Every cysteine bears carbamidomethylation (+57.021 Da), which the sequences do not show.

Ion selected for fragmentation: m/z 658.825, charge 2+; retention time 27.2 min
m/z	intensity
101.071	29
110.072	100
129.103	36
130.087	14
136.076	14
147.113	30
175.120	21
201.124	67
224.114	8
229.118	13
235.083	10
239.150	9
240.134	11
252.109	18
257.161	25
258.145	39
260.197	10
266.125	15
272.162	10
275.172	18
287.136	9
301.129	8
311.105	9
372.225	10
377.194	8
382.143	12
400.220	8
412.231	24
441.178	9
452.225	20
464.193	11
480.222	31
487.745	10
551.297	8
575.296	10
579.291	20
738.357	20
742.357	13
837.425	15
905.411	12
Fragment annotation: y1 = 147.113, y2 = 275.172, y3 = 412.231, y4 = 575.296, y5 = 738.357, y6 = 837.425, y7^2+ = 487.745, b2 = 229.118, b4 = 480.222, b5 = 579.291, b6 = 742.357, b7 = 905.411, y1-H2O = 129.103, y1-NH3 = 130.087, y2-H2O = 257.161, y2-NH3 = 258.145, a2 = 201.124, a4 = 452.225, a5 = 551.297, int(NH-CO) = 224.114, int(NH) = 252.109, int(HQ) = 266.125, int(YH) = 301.129, int(YYH) = 464.193, Imm-Q = 101.071, Imm-H = 110.072, Imm-Y = 136.076
Ranking:
1) DINHVYYHQK | 0.99
PTMs: none | Chemical formula: C60H85N17O17 | Matched intensity: 82% | Bond coverage: 8 of 9 | From protein: ABC-type antigen peptide transporter (haf-2, O02086)

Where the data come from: Species in the dataset: Caenorhabditis elegans and Homo sapiens. The digesting enzyme was trypsin. The measurements used Q Exactive HF as the mass spectrometer and HCD for fragmentation.